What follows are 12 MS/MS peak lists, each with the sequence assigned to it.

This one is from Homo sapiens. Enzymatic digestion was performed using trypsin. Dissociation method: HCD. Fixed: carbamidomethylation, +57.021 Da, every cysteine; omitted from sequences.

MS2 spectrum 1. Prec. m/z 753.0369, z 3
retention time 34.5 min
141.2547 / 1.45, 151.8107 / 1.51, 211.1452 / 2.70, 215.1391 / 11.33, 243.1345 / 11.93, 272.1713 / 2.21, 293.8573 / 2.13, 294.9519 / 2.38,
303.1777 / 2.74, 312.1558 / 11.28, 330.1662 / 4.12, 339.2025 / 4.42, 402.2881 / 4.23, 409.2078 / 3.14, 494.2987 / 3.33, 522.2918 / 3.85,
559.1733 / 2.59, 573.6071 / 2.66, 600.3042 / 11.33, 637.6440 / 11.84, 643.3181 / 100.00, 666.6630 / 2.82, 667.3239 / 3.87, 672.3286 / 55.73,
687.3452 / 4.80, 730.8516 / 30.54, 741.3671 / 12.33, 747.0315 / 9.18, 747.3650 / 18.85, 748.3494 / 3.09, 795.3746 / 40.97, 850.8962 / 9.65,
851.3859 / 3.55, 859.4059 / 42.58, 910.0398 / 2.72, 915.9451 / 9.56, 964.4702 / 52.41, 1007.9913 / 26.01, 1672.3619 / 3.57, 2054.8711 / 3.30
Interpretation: ELSPLQESSSPGGVKAEEEQR [0.90]
Intensity explained: 86%; Backbone bonds with an ion: 8 of 20; From protein: Myosin light chain kinase 3 (MYLK3, Q32MK0); Species: Homo sapiens
Assignments: {"211.1452": "int PL", "215.1391": "a2", "243.1345": "b2", "303.1777": "y2", "312.1558": "b3-H2O", "330.1662": "b3", "339.2025": "int PLQ", "409.2078": "b4-H2O", "522.2918": "b5-H2O", "600.3042": "y11++", "643.3181": "y18+++", "672.3286": "y19+++", "730.8516": "y14++", "747.0315": "precursor-H2O+++", "747.3650": "precursor-NH3+++", "795.3746": "y15++", "850.8962": "y16-NH3++", "859.4059": "y16++", "915.9451": "y17++", "964.4702": "y18++", "1007.9913": "y19++"}

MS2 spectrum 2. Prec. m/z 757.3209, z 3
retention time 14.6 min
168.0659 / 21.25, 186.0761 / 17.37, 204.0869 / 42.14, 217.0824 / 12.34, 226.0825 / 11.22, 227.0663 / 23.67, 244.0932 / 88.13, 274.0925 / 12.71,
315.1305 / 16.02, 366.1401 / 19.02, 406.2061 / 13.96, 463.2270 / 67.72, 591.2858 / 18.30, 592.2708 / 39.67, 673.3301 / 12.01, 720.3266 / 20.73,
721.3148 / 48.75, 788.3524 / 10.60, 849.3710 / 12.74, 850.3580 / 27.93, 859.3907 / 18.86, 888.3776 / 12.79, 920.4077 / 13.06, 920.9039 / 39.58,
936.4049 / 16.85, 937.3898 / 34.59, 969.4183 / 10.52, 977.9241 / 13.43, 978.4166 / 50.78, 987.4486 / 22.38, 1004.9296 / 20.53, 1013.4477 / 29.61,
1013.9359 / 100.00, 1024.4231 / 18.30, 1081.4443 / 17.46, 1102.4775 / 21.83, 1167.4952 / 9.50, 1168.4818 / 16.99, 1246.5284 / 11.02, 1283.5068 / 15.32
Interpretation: DQADGSRASVDSGSSEEQ[Deamidated]GGSSR [0.99]
Intensity explained: 72%; Backbone bonds with an ion: 14 of 22; From protein: Polymeric immunoglobulin receptor (PIGR, P01833); Species: Homo sapiens
Assignments: {"217.0824": "int SE", "226.0825": "b2-H2O", "227.0663": "b2-NH3", "244.0932": "b2", "315.1305": "b3", "406.2061": "y4", "463.2270": "y5", "592.2708": "y6", "721.3148": "y7", "850.3580": "y8", "888.3776": "b9", "920.9039": "y19++", "937.3898": "y9", "969.4183": "y20-H2O++", "978.4166": "y20++", "987.4486": "b10", "1004.9296": "y21-H2O++", "1013.9359": "y21++", "1024.4231": "y10", "1081.4443": "y11", "1102.4775": "b11", "1168.4818": "y12", "1246.5284": "b13", "1283.5068": "y13"}

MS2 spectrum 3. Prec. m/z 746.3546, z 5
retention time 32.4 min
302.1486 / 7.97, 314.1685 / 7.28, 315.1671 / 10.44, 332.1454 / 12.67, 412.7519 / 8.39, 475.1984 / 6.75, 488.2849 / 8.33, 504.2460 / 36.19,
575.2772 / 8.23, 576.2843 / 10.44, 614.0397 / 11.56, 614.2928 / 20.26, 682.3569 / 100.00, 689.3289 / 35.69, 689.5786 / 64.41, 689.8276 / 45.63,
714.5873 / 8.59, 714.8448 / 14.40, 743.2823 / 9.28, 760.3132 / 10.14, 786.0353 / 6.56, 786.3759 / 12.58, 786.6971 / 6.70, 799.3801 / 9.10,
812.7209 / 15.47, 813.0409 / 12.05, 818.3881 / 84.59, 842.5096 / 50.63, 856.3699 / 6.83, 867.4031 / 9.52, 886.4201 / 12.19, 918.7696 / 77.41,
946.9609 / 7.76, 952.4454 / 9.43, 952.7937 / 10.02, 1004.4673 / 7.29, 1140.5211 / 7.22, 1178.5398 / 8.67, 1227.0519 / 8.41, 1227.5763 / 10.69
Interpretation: SNENSEVITPGFPPNHDQGEQYEHNRVHKPDR [0.90]
Intensity explained: 34%; Backbone bonds with an ion: 9 of 31; From protein: Zinc transporter ZIP10 (SLC39A10, Q9ULF5); Species: Homo sapiens
Assignments: {"302.1486": "int PGF", "743.2823": "b7-NH3", "760.3132": "b7", "786.0353": "y19+++", "786.3759": "y19+++ 13C", "818.3881": "y20+++", "856.3699": "b8-NH3", "867.4031": "y21+++", "886.4201": "y22+++", "918.7696": "y23+++", "946.9609": "y15++", "952.4454": "y24+++", "1004.4673": "y16++", "1178.5398": "y19++", "1227.0519": "y20++"}

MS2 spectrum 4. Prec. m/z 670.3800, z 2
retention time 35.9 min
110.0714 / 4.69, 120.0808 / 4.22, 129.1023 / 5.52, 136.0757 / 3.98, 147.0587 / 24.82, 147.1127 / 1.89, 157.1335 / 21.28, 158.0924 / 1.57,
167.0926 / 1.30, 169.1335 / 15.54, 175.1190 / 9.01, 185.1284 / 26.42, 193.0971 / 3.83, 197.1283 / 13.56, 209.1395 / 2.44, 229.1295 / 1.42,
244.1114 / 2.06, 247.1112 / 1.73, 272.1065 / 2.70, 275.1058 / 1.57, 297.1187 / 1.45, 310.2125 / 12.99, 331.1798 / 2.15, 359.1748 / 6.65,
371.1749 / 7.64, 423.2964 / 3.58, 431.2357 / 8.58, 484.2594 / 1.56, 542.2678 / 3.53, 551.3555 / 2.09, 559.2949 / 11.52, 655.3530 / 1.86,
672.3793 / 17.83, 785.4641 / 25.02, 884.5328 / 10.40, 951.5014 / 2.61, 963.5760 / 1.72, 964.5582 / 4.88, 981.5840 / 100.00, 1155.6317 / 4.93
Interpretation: [Carbamyl]-ALMPVLLQGQAR [0.99]
Intensity explained: 66%; Backbone bonds with an ion: 7 of 11; From protein: Phosphatidylserine lipase ABHD16A (ABHD16A, O95870); Species: Homo sapiens
Assignments: {"158.0924": "y1-NH3", "169.1335": "int PV-CO", "175.1190": "y1", "197.1283": "int PV", "229.1295": "y2-NH3", "310.2125": "int PVL", "331.1798": "a3", "359.1748": "b3", "423.2964": "int PVLL", "431.2357": "y4", "542.2678": "y5-NH3", "551.3555": "int PVLLQ", "559.2949": "y5", "655.3530": "y6-NH3", "672.3793": "y6", "785.4641": "y7", "884.5328": "y8", "964.5582": "y9-NH3", "981.5840": "y9"}

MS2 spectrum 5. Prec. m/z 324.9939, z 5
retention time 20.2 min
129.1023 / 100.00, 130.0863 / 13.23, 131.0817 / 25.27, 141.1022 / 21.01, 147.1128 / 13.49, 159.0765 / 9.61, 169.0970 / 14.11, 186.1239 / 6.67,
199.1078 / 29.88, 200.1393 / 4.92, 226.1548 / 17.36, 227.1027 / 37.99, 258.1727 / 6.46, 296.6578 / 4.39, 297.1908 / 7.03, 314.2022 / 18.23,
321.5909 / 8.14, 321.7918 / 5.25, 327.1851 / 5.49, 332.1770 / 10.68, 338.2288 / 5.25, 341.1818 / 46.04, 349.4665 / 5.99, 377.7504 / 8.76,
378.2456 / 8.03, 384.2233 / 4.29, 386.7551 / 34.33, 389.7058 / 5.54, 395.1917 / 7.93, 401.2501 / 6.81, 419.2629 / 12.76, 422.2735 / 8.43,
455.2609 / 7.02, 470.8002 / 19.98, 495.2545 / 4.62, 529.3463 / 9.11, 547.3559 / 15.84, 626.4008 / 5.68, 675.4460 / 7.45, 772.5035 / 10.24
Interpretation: PEPAKSAPAPKKGSKK [0.99]
Intensity explained: 97%; Backbone bonds with an ion: 9 of 15
Assignments: {"129.1023": "y1-H2O", "130.0863": "y1-NH3", "131.0817": "int SA-CO", "141.1022": "int PA-CO", "147.1128": "y1", "159.0765": "int SA", "169.0970": "int PA", "186.1239": "int KG", "199.1078": "a2", "200.1393": "int AK", "226.1548": "int PK", "227.1027": "b2", "258.1727": "y7+++", "296.6578": "b6-H2O++", "297.1908": "int PAK", "314.2022": "y9+++", "321.5909": "precursor-NH3^5", "321.7918": "precursor-NH3^5 13C", "332.1770": "b7-H2O++", "338.2288": "y6++", "341.1818": "b7++", "377.7504": "y7-H2O++", "378.2456": "y7-NH3++", "384.2233": "int PAKS", "386.7551": "y7++", "389.7058": "b8++", "395.1917": "b4", "401.2501": "y4-H2O", "419.2629": "y4", "422.2735": "y8++", "455.2609": "int PAKSA", "470.8002": "y9++", "529.3463": "y5-H2O", "547.3559": "y5", "626.4008": "int PKKGSK", "675.4460": "y6", "772.5035": "y7"}

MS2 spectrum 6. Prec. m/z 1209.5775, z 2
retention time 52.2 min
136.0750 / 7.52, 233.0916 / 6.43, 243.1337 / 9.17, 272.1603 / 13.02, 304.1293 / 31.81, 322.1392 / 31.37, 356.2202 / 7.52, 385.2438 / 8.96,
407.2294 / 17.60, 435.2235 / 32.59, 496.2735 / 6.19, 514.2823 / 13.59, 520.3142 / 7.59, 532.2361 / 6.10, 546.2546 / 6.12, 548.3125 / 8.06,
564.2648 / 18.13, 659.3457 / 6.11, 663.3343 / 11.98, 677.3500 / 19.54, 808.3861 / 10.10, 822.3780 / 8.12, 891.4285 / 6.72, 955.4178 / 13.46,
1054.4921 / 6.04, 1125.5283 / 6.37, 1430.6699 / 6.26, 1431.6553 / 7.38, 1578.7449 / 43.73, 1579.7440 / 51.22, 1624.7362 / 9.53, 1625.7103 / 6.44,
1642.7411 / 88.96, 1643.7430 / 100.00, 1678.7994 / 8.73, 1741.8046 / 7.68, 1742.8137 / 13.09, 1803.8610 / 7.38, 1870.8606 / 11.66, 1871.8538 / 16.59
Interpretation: YSALIEVPDGFTAVM[Oxidation]SASTWEK [0.90]
Intensity explained: 87%; Backbone bonds with an ion: 10 of 21; From protein: Aminopeptidase B (RNPEP, Q9H4A4); Species: Homo sapiens
Assignments: {"136.0750": "imm(Y)", "233.0916": "b2-H2O", "243.1337": "int IE", "272.1603": "int SAL", "304.1293": "b3-H2O", "322.1392": "b3", "356.2202": "int LIE", "385.2438": "int SALI", "407.2294": "a4", "435.2235": "b4", "520.3142": "a5", "546.2546": "y4-NH3", "548.3125": "b5", "659.3457": "b6-H2O", "677.3500": "b6", "808.3861": "y7", "955.4178": "y8", "1054.4921": "y9", "1125.5283": "y10", "1430.6699": "y13", "1578.7449": "y15-CH4SO", "1579.7440": "y15-CH4SO 13C", "1624.7362": "y15-H2O", "1625.7103": "y15-NH3", "1642.7411": "y15", "1643.7430": "y15 13C", "1741.8046": "y16", "1742.8137": "y16 13C", "1870.8606": "y17", "1871.8538": "y17 13C"}

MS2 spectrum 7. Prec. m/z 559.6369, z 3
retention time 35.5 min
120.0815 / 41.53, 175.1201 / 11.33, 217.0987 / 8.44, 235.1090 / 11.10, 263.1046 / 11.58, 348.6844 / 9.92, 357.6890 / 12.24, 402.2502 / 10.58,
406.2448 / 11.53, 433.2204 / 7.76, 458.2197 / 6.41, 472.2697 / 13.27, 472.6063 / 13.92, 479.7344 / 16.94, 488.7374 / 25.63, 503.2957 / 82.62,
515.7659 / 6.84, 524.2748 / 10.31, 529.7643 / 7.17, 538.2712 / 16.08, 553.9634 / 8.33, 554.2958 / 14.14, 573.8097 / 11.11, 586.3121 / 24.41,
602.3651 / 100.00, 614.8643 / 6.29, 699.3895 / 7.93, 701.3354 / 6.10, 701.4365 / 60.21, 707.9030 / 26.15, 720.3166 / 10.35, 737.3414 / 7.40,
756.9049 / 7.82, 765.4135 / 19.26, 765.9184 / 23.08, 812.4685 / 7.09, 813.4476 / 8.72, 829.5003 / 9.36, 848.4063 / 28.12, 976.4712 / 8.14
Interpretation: FDWRDKQVVTQVR [0.99]
Intensity explained: 88%; Backbone bonds with an ion: 10 of 12; From protein: Cathepsin O (CTSO, P43234); Species: Homo sapiens
Assignments: {"120.0815": "imm(F)", "175.1201": "y1", "235.1090": "a2", "263.1046": "b2", "402.2502": "y3", "406.2448": "y7-H2O++", "458.2197": "int DWR", "472.2697": "y11+++", "472.6063": "y11+++ 13C", "479.7344": "b7-H2O++", "488.7374": "b7++", "503.2957": "y4", "529.7643": "b8-NH3++", "538.2712": "b8++", "553.9634": "precursor-NH3+++", "554.2958": "precursor-NH3+++ 13C", "586.3121": "int WRDK", "602.3651": "y5", "614.8643": "y10++", "699.3895": "y11-NH3++", "701.4365": "y6", "707.9030": "y11++", "720.3166": "b5", "756.9049": "y12-NH3++", "765.4135": "y12++", "765.9184": "y12++ 13C", "812.4685": "y7-NH3", "829.5003": "y7", "848.4063": "b6", "976.4712": "b7"}

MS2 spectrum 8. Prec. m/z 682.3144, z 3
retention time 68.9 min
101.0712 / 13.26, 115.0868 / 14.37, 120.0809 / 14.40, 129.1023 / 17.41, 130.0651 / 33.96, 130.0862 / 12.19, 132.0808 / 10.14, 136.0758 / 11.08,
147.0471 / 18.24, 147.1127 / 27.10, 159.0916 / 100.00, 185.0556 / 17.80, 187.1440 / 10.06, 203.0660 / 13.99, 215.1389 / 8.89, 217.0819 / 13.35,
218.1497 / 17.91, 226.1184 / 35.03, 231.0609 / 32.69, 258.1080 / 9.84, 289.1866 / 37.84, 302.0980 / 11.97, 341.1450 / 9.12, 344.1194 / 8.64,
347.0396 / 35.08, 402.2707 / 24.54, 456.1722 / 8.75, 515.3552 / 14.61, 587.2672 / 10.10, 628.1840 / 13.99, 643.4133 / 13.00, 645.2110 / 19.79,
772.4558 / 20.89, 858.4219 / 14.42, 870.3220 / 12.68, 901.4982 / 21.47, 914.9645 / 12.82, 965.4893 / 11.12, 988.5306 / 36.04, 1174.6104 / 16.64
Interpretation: DDANNDPQWSEEQLIAAK picked at isotope +1 [0.90]
Intensity explained: 71%; Backbone bonds with an ion: 13 of 17; From protein: Bifunctional phosphoribosylaminoimidazole carboxylase/phosphoribosylaminoimidazole succinocarboxamide synthetase (PAICS, P22234); Species: Homo sapiens
Assignments: {"101.0712": "imm(Q)", "129.1023": "y1-H2O", "130.0862": "y1-NH3", "147.1127": "y1", "159.0916": "imm(W)", "203.0660": "a2", "217.0819": "int SE", "218.1497": "y2", "226.1184": "int PQ", "231.0609": "b2", "258.1080": "int EQ", "289.1866": "y3", "302.0980": "b3", "341.1450": "int DPQ", "344.1194": "int NND", "402.2707": "y4", "515.3552": "y5", "628.1840": "b6-NH3", "643.4133": "y6", "645.2110": "b6", "772.4558": "y7", "870.3220": "b8", "901.4982": "y8", "988.5306": "y9", "1174.6104": "y10"}

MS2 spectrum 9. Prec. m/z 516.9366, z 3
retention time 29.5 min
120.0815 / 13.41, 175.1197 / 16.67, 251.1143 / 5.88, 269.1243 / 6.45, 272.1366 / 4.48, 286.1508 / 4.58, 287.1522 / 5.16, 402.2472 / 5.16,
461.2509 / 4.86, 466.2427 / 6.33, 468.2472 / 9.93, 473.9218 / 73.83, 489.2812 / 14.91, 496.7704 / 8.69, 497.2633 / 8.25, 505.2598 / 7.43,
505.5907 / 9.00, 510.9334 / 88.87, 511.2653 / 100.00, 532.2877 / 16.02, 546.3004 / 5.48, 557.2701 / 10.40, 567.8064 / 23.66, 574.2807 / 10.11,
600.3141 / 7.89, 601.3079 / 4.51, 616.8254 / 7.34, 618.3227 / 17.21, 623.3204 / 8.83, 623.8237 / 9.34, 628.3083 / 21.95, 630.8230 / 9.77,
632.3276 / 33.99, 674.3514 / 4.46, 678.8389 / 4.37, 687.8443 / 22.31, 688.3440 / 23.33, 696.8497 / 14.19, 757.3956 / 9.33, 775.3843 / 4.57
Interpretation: EREAAAFRESLNR [0.99]
Intensity explained: 87%; Backbone bonds with an ion: 11 of 12; From protein: Cathepsin O (CTSO, P43234); Species: Homo sapiens
Assignments: {"120.0815": "imm(F)", "175.1197": "y1", "269.1243": "b2-NH3", "272.1366": "y2-NH3", "286.1508": "b2", "402.2472": "y3", "461.2509": "y7++", "466.2427": "b8++", "473.9218": "y12+++", "489.2812": "y4", "496.7704": "y8++", "510.9334": "precursor-H2O+++", "511.2653": "precursor-NH3+++", "532.2877": "y9++", "557.2701": "b5", "567.8064": "y10++", "574.2807": "b10++", "600.3141": "y5-H2O", "618.3227": "y5", "623.3204": "y11-H2O++", "623.8237": "y11-H2O++ 13C", "628.3083": "b6", "630.8230": "b11++", "632.3276": "y11++", "678.8389": "b12-H2O++", "687.8443": "b12++", "688.3440": "b12++ 13C", "757.3956": "y6-NH3"}

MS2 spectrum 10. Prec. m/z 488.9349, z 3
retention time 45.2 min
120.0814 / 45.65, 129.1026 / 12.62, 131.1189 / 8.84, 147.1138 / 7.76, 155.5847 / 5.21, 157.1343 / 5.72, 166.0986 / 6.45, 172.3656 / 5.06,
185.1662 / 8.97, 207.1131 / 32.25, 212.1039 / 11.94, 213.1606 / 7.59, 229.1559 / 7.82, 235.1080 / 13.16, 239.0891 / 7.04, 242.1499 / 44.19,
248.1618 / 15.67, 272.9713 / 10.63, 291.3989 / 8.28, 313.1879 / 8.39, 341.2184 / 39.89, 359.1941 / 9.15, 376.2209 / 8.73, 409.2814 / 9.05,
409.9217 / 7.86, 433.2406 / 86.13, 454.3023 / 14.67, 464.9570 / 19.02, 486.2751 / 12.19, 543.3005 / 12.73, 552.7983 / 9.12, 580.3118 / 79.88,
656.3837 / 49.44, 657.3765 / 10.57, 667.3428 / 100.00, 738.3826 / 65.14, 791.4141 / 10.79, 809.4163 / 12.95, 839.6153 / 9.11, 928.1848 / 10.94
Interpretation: IQVLMAAASFGQTK [0.99]
Intensity explained: 78%; Backbone bonds with an ion: 11 of 13; From protein: Platelet-activating factor acetylhydrolase (PLA2G7, Q13093); Species: Homo sapiens
Assignments: {"120.0814": "imm(F)", "129.1026": "y1-H2O", "147.1138": "y1", "185.1662": "int VL-CO", "207.1131": "int SF-CO", "213.1606": "int VL", "235.1080": "int SF", "242.1499": "b2", "248.1618": "y2", "341.2184": "b3", "359.1941": "y3-NH3", "376.2209": "y3", "433.2406": "y4", "454.3023": "b4", "580.3118": "y5", "656.3837": "b6", "667.3428": "y6", "738.3826": "y7", "791.4141": "y8-H2O", "809.4163": "y8"}

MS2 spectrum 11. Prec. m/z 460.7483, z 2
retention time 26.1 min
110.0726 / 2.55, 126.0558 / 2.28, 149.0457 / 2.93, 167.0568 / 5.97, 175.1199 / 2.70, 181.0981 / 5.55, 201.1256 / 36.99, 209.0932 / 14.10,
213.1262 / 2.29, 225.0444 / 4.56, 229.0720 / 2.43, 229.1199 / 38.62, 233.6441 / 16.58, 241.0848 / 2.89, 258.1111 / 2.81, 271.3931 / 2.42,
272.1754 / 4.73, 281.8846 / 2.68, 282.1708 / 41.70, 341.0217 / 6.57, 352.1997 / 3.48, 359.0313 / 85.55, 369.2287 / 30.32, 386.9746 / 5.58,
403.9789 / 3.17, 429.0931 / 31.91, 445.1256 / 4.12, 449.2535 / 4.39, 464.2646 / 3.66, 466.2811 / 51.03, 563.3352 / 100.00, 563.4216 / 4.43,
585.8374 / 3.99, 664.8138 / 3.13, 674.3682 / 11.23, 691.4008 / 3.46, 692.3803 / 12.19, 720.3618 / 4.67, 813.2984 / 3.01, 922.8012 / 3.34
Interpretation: VEQ[Deamidated]PPPPR [0.99]
Intensity explained: 60%; Backbone bonds with an ion: 6 of 7; From protein: Nectin-4 (NECTIN4, Q96NY8); Species: Homo sapiens
Assignments: {"175.1199": "y1", "201.1256": "a2", "229.1199": "b2", "233.6441": "y4++", "272.1754": "y2", "282.1708": "y5++", "352.1997": "y3-NH3", "369.2287": "y3", "449.2535": "y4-NH3", "466.2811": "y4", "563.3352": "y5", "692.3803": "y6"}

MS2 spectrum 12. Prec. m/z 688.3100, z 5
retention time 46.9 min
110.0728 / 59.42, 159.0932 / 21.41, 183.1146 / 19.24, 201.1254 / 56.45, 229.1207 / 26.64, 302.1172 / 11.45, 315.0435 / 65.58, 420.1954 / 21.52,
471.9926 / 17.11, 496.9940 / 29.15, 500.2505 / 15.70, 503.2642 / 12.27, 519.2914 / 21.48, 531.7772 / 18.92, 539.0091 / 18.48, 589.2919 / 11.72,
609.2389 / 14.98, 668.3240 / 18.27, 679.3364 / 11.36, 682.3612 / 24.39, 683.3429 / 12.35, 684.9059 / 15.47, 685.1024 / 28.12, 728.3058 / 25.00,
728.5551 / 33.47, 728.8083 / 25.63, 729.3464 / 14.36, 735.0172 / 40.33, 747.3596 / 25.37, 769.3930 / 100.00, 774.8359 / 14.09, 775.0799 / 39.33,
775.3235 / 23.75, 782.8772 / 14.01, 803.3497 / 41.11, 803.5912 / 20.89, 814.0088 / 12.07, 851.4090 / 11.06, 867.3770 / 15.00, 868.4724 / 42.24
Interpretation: EVLWHCHLCPSSTEHASASAN[Deamidated]GHVSYSAVSR [0.90]
Intensity explained: 52%; Backbone bonds with an ion: 13 of 30; From protein: Poliovirus receptor (PVR, P15151); Species: Homo sapiens
Assignments: {"110.0728": "imm(H)", "159.0932": "imm(W)", "201.1254": "a2", "229.1207": "b2", "503.2642": "y9++", "519.2914": "y5", "531.7772": "y10++", "589.2919": "y11++", "668.3240": "y13++", "682.3612": "y6", "684.9059": "precursor-NH3^5", "685.1024": "precursor-NH3^5 13C", "735.0172": "y22+++", "747.3596": "y15++", "769.3930": "y7", "782.8772": "y16++", "851.4090": "y17++", "868.4724": "y8"}